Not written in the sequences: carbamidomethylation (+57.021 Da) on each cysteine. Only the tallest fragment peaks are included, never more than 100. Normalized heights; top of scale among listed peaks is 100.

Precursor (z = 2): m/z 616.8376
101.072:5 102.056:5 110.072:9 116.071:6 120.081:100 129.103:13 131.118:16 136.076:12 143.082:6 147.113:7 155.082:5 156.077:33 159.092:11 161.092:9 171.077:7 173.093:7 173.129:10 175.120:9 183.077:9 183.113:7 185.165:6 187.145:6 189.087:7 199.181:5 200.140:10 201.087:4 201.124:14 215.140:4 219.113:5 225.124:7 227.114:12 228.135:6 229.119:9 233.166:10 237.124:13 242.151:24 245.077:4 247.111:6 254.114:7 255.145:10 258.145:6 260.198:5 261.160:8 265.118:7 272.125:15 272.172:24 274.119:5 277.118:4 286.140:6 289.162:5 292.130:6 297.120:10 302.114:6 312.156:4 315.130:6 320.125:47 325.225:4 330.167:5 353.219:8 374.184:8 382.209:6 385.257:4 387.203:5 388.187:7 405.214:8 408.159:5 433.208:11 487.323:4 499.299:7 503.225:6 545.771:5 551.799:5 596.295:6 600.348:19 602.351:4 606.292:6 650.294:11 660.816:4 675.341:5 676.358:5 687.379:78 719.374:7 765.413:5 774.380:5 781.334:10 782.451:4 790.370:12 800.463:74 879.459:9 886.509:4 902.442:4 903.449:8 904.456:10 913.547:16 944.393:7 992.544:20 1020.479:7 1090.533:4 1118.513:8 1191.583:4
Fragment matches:
175.120,y_1
272.172,y_2
385.257,y_3
499.299,y_4
600.348,y_5
687.379,y_6
800.463,y_7
913.547,y_8
320.125,b_3
433.208,b_4
255.145,y_2-NH3
782.451,y_7-H2O
302.114,b_3-H2O
292.130,a_3
405.214,a_4
120.081,immonium F
ID: GDFLISTNIPR (high, 99%)
Mods: none | Error: +3.7 ppm | Intensity explained: 39% | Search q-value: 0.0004 | Stretches of unproven order: G1-F3

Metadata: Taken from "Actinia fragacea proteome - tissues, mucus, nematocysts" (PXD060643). Sampled organism(s): Actinia fragacea. Conditions of this sample: extract: SDT buffer protein extract, trypsin digest. Enzyme used for proteolysis: trypsin. The fragmentation method was HCD, and the measurements were made on Q Exactive HF.